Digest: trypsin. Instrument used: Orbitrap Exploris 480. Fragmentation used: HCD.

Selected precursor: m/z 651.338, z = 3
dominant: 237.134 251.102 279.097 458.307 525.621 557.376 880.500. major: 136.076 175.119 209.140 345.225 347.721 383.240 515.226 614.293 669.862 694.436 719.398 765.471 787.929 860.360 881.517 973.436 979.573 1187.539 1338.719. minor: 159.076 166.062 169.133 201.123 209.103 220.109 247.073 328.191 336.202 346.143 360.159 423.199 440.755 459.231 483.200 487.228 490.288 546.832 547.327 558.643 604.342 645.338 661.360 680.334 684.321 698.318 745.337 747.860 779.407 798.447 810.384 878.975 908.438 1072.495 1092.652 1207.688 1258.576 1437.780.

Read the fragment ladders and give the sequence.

Precursor neutral mass is 1950.992 Da (m/z 651.338, charge state 3+).

y fragments, read from the C-terminus, starting with one water and one proton (19.018):
y1 175.119: +156.101 = R
y3 345.225: +170.106 = tentatively A + V, or G + L/I, order unknown
y4 458.307: +113.082 = L/I
y5 557.376: +99.069 = V
y6 694.436: +137.060 = H
y7 765.471: +71.035 = A
y8 880.500: +115.029 = D
y9 979.573: +99.073 = V
y10 1092.652: +113.079 = L/I
y11 1207.688: +115.036 = D
y12 1338.719: +131.031 = M
y13 1437.780: +99.061 = V
The whole peptide (MH+) lies 514.22 above the last y ion, matching an open gap

b ladder from the N-terminus, baseline proton = 1.007:
b2 279.097: +278.090 = tentatively D + Y, or F + M, or M + M(+15.99), order unknown
b4 515.226: +236.129 = tentatively H + V, order unknown
b5 614.293: +99.067 = V
b6 745.337: +131.044 = M
b7 860.360: +115.023 = D
b8 973.436: +113.076 = L/I
b10 1187.539: +214.103 = tentatively D + V, order unknown
b11 1258.576: +71.037 = A

Combined: [gap 278.090][gap 236.129]VMDLVDAHVL[gap 170.106]R. These steps give only the mass of each gap. Read L as L or I.

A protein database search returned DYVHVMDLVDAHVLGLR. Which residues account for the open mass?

Gap 278.090 -> DY (278.090)
Gap 236.129 -> VH (236.127)
Gap 170.106 -> GL (170.106)
The whole peptide comes to 1950.999 Da, against 1950.992 measured.

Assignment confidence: 99%
Peak annotations:
imm(Y)	136.08
y1	175.12
internal AH	209.10
internal VH-CO	209.14
internal VH	237.13
internal MD	247.07
a2	251.10
b2	279.10
internal VHV	336.20
y3	345.23
internal VMD	346.14
y6++	347.72
b3-H2O	360.16
y7++	383.24
internal VDAH	423.20
y8++	440.76
y4	458.31
internal HVMD	483.20
b8++	487.23
y9++	490.29
b4	515.23
y14+++	525.62
y10++	546.83
y5	557.38
y15+++	558.64
y11++	604.34
b5	614.29
p-H2O+++	645.34
y12++	669.86
y6	694.44
b12++	698.32
y13++	719.40
b6	745.34
b13++	747.86
y7	765.47
y14-NH3++	779.41
y14++	787.93
b7	860.36
y8	880.50
b8	973.44
y9	979.57
y10	1092.65
b10	1187.54
y11	1207.69
b11	1258.58
y12	1338.72
y13	1437.78